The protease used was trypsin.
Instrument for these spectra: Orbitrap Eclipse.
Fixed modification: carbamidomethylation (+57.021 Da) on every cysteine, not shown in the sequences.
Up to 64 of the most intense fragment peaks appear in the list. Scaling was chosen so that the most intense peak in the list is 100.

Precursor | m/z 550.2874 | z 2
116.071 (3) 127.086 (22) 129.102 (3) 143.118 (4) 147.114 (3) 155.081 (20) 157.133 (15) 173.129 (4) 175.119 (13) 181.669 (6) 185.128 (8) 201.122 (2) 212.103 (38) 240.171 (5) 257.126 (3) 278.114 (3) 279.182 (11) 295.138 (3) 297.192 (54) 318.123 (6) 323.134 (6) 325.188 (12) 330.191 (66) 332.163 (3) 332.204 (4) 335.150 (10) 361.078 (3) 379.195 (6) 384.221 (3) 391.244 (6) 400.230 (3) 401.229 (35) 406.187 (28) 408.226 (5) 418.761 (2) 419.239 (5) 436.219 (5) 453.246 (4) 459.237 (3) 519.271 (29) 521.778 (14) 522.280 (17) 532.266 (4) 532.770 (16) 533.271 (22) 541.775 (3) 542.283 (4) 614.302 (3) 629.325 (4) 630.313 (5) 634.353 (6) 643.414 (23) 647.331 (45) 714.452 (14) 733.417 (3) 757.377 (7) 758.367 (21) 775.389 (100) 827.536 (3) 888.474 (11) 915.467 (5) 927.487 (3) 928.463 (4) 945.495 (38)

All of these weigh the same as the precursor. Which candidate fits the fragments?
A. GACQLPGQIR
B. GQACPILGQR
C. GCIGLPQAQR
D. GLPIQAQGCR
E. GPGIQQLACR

E, GPGIQQLACR. In terms of matched b and y ions, the counts are 2 for A, 3 for B, 2 for C, 3 for D and 13 for E.

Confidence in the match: confident, 99%
Annotation: 127.086 = a2+; 155.081 = b2+; 157.133 = int LA-CO; 175.119 = y1+; 185.128 = int LA; 212.103 = b3+; 257.126 = int QQ; 297.192 = a4+; 318.123 = y2-NH3+; 325.188 = b4+; 335.150 = y2+; 406.187 = y3+; 436.219 = b5-NH3+; 453.246 = b5+; 519.271 = y4+; 521.778 = y9++; 522.280 = y9++ isotope; 541.775 = precursor-NH3++; 647.331 = y5+; 758.367 = y6-NH3+; 775.389 = y6+; 888.474 = y7+; 928.463 = y8-NH3+; 945.495 = y8+